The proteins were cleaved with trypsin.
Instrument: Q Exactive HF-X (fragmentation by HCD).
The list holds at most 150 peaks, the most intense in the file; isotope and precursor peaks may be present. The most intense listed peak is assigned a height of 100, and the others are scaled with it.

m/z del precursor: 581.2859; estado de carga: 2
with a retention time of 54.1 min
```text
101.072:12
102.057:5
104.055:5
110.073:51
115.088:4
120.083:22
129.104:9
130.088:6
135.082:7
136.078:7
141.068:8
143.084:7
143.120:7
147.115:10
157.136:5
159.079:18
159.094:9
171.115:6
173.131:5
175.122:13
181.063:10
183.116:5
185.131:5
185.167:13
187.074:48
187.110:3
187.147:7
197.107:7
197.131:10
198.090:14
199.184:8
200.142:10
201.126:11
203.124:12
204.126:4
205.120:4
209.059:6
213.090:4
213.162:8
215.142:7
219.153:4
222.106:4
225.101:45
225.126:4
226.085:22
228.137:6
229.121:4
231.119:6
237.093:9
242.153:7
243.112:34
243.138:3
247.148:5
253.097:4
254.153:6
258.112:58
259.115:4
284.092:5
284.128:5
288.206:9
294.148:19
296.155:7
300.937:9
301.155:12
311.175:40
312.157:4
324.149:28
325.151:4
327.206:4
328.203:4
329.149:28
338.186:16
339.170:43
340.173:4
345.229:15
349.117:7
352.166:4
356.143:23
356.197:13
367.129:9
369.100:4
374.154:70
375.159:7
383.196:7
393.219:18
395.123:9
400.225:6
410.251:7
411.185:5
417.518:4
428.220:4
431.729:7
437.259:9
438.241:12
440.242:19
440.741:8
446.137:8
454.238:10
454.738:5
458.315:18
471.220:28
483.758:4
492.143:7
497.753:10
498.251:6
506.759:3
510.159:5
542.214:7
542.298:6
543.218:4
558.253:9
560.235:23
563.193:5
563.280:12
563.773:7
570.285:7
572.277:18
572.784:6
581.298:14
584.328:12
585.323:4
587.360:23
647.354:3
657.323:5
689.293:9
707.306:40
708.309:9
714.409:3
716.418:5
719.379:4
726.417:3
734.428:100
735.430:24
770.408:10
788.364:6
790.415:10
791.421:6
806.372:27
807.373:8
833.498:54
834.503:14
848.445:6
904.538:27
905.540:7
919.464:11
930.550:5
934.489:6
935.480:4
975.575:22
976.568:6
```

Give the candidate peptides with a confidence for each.
QNIVFWHSM
How sure: 0.99

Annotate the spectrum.
ion	m/z
y3	374.15
H immonium	110.07
b2-H2O	225.10
b3-NH3	339.17
y5	707.31
b2	243.11
internal-FWH	471.22
y6	806.37
y3-H2O	356.14
y4	560.24
b2-NH3	226.09
F immonium	120.08
p-H2O++	572.28
b3-H2O	338.19
b3	356.20
a1	101.07
b5-H2O	584.33
b4-NH3	438.24
y7	919.46
b8-H2O++	497.75
b7-H2O++	454.24
b6-H2O	770.41
y5 M+1	708.31
b4-H2O	437.26
y5-H2O	689.29
internal-FWHS	558.25
y2	237.09
W immonium	159.09
y6 M+1	807.37
y3 M+1	375.16
internal-VFWH	570.29
y6-H2O	788.36
b8-H2O++ M+1	498.25
internal-WHS	411.19
b7-H2O++ M+1	454.74
M immonium	104.06
a3	328.20
internal-NIV	327.21
b3-NH3 M+1	340.17
b8++	506.76

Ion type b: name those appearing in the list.
b2, b3 and b8.

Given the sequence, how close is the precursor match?
Error in ppm: +11.7 (calculated m/z 581.2791).

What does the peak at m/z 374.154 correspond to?
At m/z 374.154: y3, corresponding to the last 3 residues (HSM), charge 1+.